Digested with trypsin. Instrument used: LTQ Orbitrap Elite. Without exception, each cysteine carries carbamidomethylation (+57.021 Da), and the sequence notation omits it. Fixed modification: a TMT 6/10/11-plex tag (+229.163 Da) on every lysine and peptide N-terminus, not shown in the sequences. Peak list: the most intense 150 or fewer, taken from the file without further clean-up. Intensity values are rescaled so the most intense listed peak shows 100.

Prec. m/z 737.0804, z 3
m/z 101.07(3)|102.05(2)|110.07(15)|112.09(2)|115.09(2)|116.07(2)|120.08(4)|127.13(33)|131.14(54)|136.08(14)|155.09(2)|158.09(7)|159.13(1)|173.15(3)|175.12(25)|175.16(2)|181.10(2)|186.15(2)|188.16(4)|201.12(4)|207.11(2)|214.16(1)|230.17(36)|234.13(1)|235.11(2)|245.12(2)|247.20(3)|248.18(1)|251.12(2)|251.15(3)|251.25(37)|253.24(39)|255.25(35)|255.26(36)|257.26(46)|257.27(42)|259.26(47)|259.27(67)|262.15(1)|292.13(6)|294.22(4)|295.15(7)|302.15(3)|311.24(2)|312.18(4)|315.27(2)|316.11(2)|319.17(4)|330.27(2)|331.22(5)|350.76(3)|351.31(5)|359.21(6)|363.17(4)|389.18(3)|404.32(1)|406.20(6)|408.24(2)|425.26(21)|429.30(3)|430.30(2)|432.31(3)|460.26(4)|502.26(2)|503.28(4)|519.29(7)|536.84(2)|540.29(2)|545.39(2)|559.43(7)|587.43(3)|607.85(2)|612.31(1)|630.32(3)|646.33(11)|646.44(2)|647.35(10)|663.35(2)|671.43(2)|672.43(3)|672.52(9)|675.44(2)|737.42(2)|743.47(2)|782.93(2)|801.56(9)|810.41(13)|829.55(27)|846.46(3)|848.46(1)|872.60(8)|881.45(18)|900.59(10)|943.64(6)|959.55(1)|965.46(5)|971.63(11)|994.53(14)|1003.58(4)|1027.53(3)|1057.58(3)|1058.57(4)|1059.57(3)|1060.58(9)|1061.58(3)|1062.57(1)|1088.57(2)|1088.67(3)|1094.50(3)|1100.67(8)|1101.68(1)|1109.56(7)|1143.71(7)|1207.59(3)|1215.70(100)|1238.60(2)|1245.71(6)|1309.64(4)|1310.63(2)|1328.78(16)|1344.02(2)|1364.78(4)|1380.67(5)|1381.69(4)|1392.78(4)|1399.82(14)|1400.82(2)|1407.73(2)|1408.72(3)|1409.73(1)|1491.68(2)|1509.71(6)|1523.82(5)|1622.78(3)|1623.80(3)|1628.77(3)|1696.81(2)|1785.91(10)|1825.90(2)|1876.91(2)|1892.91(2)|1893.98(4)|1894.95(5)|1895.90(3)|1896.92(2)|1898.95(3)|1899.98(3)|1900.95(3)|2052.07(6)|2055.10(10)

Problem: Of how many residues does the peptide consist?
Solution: Length: 16 residues.

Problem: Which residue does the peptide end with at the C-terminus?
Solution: It is arginine (R).

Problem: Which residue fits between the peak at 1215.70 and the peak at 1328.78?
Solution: Delta = 113.08; match: leucine or isoleucine (L/I) (residue mass 113.08).

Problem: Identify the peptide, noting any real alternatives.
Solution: KLEAAEDIAYQLSGSR
Confidence in the match: 99%

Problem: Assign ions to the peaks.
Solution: 175.12 y1+, 262.15 y2+, 319.17 y3+, 406.20 y4+, 519.29 y5+, 647.35 y6+, 810.41 y7+, 881.45 y8+, 994.53 y9+, 1109.56 y10+, 1238.60 y11+, 1309.64 y12+, 1380.67 y13+, 1509.71 y14+, 587.43 b1+, 294.22 b1++, 350.76 b2++, 829.55 b3+, 900.59 b4+, 971.63 b5+, 1100.67 b6+, 1215.70 b7+, 1328.78 b8+, 1399.82 b9+, 158.09 y1-NH3+, 245.12 y2-NH3+, 302.15 y3-NH3+, 389.18 y4-NH3+, 502.26 y5-NH3+, 630.32 y6-NH3+, 559.43 a1+, 672.52 a2+, 801.56 a3+, 872.60 a4+, 943.64 a5+, 316.11 int. AED, 363.17 int. AYQ, 101.07 imm. Q, 102.05 imm. E, 112.09 imm. R-NH3, 136.08 imm. Y, 230.17 intact tag, 127.13 reporter ion, 131.14 reporter ion, 1101.68 b6+ M+1, 1400.82 b9+ M+1
Probably co-isolated: ETADKIEFMFDLHR, 3+, precursor 737.40. Ions: 312.18 y2+, 425.26 y3+, 460.26 b2+, 540.29 y4+, 646.33 b4+, 965.46 y7+, 1003.58 b5+, 1094.50 y8+, 1207.59 y9+, 1245.71 b7+, 1392.78 b8+, 1523.82 b9+, 1785.91 b11+